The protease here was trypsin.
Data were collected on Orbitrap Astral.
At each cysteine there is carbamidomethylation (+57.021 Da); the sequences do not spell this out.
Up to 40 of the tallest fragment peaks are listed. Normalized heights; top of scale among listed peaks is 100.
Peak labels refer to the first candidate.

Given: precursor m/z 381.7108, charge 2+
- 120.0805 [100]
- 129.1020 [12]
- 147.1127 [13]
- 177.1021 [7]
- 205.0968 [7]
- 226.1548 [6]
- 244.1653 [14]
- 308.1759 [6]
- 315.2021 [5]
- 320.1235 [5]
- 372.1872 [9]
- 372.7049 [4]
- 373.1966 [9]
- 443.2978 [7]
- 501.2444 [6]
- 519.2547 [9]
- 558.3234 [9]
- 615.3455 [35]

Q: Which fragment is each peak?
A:
120.08  immonium F
129.10  y1-H2O
147.11  y1
177.10  a2
205.10  b2
226.15  y2-H2O
244.17  y2
308.18  y6++
315.20  y3
320.12  b3
372.19  internal-GDKA
372.70  precursor-H2O++
373.20  precursor-NH3++
443.30  y4
501.24  b5-H2O
519.25  b5
558.32  y5
615.35  y6

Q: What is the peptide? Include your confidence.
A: FGDKAPK
Probability: 99%

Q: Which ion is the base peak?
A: That peak, m/z 120.0805, is immonium F: the immonium ion of phenylalanine.

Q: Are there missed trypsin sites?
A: 1: after K4.

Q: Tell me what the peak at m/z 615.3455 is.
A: m/z 615.3455 is due to y6, that is, the last 6 residues (GDKAPK), charge 1+.

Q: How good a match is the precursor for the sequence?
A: With a calculated m/z of 381.7109, the error comes to -0.2 ppm.